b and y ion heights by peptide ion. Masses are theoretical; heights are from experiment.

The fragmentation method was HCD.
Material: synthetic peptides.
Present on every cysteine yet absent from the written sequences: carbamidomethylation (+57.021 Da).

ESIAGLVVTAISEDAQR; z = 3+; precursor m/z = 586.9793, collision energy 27
175.12;7%[y1] 217.08;8%[b2] 303.18;3%[y2] 353.16;5%[y6^2] 374.21;11%[y3]
401.20;3%[b4] 409.70;8%[y7^2] 489.24;19%[y4] 495.75;4%[y9^2] 571.31;6%[b6]
618.28;30%[y5] 670.38;10%[b7] 705.32;100%[y6] 769.45;5%[b8] 818.40;44%[y7]
889.44;20%[y8] 990.49;22%[y9] 1089.55;7%[y10]

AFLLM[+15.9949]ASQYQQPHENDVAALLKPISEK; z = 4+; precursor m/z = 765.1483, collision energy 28
147.11;6%[y1] 219.11;87%[b2] 276.16;1%[y2] 332.20;100%[b3] 351.21;1%[y6^2]
363.19;4%[y3] 407.76;2%[y7^2] 445.28;18%[b4] 464.30;3%[y8^2] 499.82;4%[y9^2]
535.33;4%[y10^2] 555.31;4%[y15^3] 573.32;21%[y5] 584.87;3%[y11^2] 587.66;10%[y16^3]
592.32;13%[b5] 630.34;3%[y17^3] 663.35;9%[b6] 673.03;4%[y18^3] 701.42;10%[y6]
727.38;15%[y19^3] 750.39;4%[b7] 763.92;2%[y14^2] 770.07;7%[y20^3] 799.08;43%[y21^3]
814.50;10%[y7] 822.76;48%[y22^3] 832.45;4%[y15^2] 861.44;1%[b23^3] 871.77;54%[y23^3]
878.44;2%[b8] 880.98;33%[y16^2] 909.47;25%[y24^3] 927.59;4%[y8] 945.01;5%[y17^2]
947.16;6%[y25^3] 998.62;4%[y9] 1009.04;5%[y18^2] 1030.48;1%[b18^2] 1041.51;1%[b9]
1066.00;1%[b19^2] 1069.66;4%[y10] 1090.57;8%[y19^2] 1154.60;3%[y20^2] 1168.73;1%[y11]
1169.57;1%[b10] 1198.12;5%[y21^2] 1233.63;6%[y22^2] 1307.15;1%[y23^2]

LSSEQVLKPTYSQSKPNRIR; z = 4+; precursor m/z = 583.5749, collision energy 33
175.12;5%[y1] 201.12;14%[b2] 417.20;1%[b4] 435.77;1%[y7^2] 482.93;5%[y12^3]
499.80;1%[y8^2] 525.63;4%[y13^3] 543.31;5%[y9^2] 545.26;2%[b5] 563.32;1%[y14^3]
596.35;6%[y15^3] 624.84;4%[y10^2] 639.03;12%[y16^3] 644.33;4%[b6] 655.40;2%[y5]
675.37;6%[y11^2] 682.05;10%[y17^3] 711.06;68%[y18^3] 723.89;83%[y12^2] 740.07;100%[y19^3]
787.94;25%[y13^2] 844.48;33%[y14^2] 894.02;13%[y15^2] 958.05;4%[y16^2] 1022.54;2%[b18^2]
1022.57;2%[y17^2]

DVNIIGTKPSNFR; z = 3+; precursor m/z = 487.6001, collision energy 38
175.12;6%[y1] 215.10;19%[b2] 310.66;4%[y5^2] 322.19;2%[y2] 329.15;20%[b3]
374.71;6%[y6^2] 425.23;1%[y7^2] 436.23;2%[y3] 442.23;2%[b4] 453.74;10%[y8^2]
510.29;12%[y9^2] 523.26;7%[y4] 566.83;2%[y10^2] 620.32;100%[y5] 623.85;3%[y11^2]
748.41;10%[y6] 849.46;7%[y7] 906.48;32%[y8] 1019.56;15%[y9]

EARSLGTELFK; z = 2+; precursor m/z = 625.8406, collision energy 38
147.11;36%[y1] 294.18;32%[y2] 357.19;5%[b3] 358.19;1%[b7^2] 407.27;5%[y3]
422.71;2%[b8^2] 444.22;2%[b4] 536.31;1%[y4] 557.30;3%[b5] 561.32;3%[y10^2]
614.33;6%[b6] 694.38;3%[y6] 715.37;18%[b7] 807.46;1%[y7] 844.42;100%[b8]
894.49;2%[y8] 957.50;31%[b9] 1104.57;8%[b10]